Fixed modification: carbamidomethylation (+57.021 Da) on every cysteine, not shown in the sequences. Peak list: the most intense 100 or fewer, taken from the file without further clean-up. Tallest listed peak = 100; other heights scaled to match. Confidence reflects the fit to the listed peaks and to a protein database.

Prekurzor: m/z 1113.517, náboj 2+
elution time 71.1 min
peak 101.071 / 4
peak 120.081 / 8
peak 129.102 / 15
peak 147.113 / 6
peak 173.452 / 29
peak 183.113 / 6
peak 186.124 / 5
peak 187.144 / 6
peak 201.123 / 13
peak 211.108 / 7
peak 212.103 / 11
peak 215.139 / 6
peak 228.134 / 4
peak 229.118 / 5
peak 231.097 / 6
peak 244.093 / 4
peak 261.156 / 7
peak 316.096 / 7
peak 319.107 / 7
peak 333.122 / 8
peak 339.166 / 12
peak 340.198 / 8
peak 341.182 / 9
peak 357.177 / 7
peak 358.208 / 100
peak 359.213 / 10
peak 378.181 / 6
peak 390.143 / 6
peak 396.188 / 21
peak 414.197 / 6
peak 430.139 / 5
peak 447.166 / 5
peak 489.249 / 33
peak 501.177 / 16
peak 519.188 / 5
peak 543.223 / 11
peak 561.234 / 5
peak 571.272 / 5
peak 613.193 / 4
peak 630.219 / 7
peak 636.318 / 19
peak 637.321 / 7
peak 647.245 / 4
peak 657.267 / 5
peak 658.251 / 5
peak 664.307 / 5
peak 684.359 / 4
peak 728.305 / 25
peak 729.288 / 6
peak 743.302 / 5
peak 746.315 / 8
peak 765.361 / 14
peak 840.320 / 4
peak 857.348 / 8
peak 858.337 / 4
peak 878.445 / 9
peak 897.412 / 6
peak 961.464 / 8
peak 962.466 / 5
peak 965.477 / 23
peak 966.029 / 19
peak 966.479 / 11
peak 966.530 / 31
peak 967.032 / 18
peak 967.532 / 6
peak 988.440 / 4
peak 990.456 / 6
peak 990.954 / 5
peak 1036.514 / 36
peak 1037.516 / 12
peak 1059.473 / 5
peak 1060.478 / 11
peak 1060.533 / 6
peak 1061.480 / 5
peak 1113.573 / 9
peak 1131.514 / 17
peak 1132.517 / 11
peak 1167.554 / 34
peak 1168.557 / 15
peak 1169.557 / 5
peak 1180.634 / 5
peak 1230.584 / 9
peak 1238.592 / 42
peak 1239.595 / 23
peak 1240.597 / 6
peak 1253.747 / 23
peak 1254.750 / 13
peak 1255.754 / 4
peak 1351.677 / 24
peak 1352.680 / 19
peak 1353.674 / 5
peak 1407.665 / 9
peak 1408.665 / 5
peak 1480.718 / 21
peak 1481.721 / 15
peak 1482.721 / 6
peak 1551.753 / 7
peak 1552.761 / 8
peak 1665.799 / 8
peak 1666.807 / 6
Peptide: EVQGM[Oxidation]NAELAMASLEFMPNK
Estimated confidence: very high, 99%
Mods: oxidation on M5
Theoretical neutral mass: 2225.0167 Da
Intensity explained: 69%
From protein: Large ribosomal subunit protein uL22 (rplV, A0AA86AN90)
Protein positions: 22-41
Taxon: Sulfurospirillum multivorans
Precursor neutral mass: 2225.019 Da
Assigned peaks: [(101.071, "immonium Q"), (120.081, "immonium F"), (129.102, "y1-H2O+"), (147.113, "y1+"), (201.123, "a2+"), (211.108, "b2-H2O+"), (212.103, "int(PN)"), (228.134, "int(VQ)"), (229.118, "b2+"), (261.156, "y2+"), (319.107, "int(GM[Oxidation]N)"), (333.122, "int(QGM[Oxidation])"), (339.166, "b3-H2O+"), (340.198, "y3-H2O+"), (341.182, "y3-NH3+"), (357.177, "b3+"), (358.208, "y3+"), (359.213, "y3+ 13C"), (390.143, "int(GM[Oxidation]NA)"), (396.188, "b4-H2O+"), (414.197, "b4+"), (447.166, "int(QGM[Oxidation]N)"), (489.249, "y4+"), (543.223, "b5-H2O+"), (561.234, "b5+"), (636.318, "y5+"), (637.321, "y5+ 13C"), (657.267, "b6-H2O+"), (658.251, "b6-NH3+"), (728.305, "b7-H2O+"), (729.288, "b7-NH3+"), (746.315, "b7+"), (765.361, "y6+"), (857.348, "b8-H2O+"), (858.337, "b8-NH3+"), (878.445, "y7+"), (965.477, "y8+"), (966.479, "y8+ 13C"), (988.440, "b9+"), (990.456, "y18-H2O++"), (990.954, "y18-H2O++ 13C"), (1036.514, "y9+"), (1037.516, "y9+ 13C"), (1059.473, "b10+"), (1167.554, "y10+"), (1168.557, "y10+ 13C"), (1169.557, "y10+ 13C2"), (1238.592, "y11+"), (1239.595, "y11+ 13C"), (1240.597, "y11+ 13C2"), (1351.677, "y12+"), (1352.680, "y12+ 13C"), (1353.674, "y12+ 13C2"), (1480.718, "y13+"), (1481.721, "y13+ 13C"), (1482.721, "y13+ 13C2"), (1551.753, "y14+"), (1552.761, "y14+ 13C"), (1665.799, "y15+"), (1666.807, "y15+ 13C")]

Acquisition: Species listed for the study: Sulfurospirillum multivorans and Sulfurospirillum cavolei NBRC 109482. Sample details: material: cells; extract: crude extract, short SDS gel cleanup. Protein digestion was performed with trypsin. Peptides were fragmented with HCD and the spectra were recorded on Orbitrap Fusion.